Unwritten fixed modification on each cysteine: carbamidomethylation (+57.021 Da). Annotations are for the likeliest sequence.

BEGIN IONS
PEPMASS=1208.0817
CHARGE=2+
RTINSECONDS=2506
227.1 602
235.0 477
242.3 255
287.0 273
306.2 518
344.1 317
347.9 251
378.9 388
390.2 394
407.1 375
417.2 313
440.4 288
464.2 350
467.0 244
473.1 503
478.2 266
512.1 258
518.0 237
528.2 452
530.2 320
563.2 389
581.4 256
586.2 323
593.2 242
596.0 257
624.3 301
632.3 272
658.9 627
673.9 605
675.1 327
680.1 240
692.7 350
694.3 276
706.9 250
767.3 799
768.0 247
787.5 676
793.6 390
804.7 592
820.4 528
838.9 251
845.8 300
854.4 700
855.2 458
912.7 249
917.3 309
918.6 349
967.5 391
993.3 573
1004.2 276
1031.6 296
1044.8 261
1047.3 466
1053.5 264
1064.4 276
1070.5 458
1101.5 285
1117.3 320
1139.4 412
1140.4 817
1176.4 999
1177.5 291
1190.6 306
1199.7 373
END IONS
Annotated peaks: 227.1 [b2], 306.2 [y2], 390.2 [b3], 464.2 [y4], 593.2 [y5], 767.3 [y7], 854.4 [y8], 855.2 [y8 isotope], 967.5 [y9], 1139.4 [y11]
Plausible peptides:
* ILYANTQLM[Oxidation]PDATISSSETGMR, probability 0.99
PTMs: oxidation on M9; Formula: C101H167N27O37S2; Mass error: +1.3 ppm; Protein's organism: Bacillus subtilis

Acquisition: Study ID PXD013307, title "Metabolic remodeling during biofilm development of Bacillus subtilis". The sample was sourced from Bacillus subtilis subsp. subtilis NCIB 3610 = ATCC 6051 = DSM 10. Sample details: strain: NCIB 3610; material: pellicle biofilm cells; time: 32 h. The protease used was trypsin. Fragmentation technique: HCD. Fragments were measured at unit resolution, so match them within 0.5 m/z.